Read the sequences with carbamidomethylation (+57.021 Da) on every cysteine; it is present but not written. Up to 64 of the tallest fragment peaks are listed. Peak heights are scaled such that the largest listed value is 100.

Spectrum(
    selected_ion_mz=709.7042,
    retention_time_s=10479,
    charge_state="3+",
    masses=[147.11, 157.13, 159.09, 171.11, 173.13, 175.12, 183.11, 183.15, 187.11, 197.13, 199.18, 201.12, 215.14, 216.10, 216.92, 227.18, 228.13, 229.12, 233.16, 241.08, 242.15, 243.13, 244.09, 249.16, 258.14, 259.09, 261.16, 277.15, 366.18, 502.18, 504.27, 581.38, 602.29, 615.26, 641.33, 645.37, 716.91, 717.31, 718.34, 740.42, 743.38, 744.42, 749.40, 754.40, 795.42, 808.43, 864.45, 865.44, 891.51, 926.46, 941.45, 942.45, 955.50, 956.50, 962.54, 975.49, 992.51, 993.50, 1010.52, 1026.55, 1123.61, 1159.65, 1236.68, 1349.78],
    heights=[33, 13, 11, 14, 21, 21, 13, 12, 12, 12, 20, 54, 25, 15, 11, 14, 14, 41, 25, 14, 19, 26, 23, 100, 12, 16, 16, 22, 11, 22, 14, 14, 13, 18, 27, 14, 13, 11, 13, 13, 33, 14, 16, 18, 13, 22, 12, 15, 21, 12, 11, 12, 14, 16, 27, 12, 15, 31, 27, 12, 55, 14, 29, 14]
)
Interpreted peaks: 147.11 [y1 +K]; 504.27 [y4 +DLE]; 641.33 [y5 +H]; 754.40 [y6 +L]; 1010.52 [y8 +QQ]; 1123.61 [y9 +I]; 1236.68 [y10 +I]; 1349.78 [y11 +L]; 277.15 [b2 +YL]; 926.46 [b15++]; 258.14 [y2-H2O]; 864.45 [y7-H2O]; 865.44 [y7-NH3]; 992.51 [y8-H2O]; 993.50 [y8-NH3]; 795.42 [y13-H2O++]; 249.16 [a2]; 366.18 [internal LHD]; 502.18 [internal NEEE]
Top candidate: YLNEEELIIQQLHDLEK (99%)
Mass error: +0.6 ppm; Intensity explained: 38%; Bonds covered: 10 of 16; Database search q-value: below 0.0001; From protein: SRC kinase signaling inhibitor 1 isoform X1 (srcin1a, A0AC58J2Z9); Position in protein: 746-762

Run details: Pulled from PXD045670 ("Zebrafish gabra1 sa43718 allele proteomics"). The specimen is from Danio rerio. The sample: material: whole brain homogenate. Proteins were cut into peptides with trypsin. Source instrument: Q Exactive.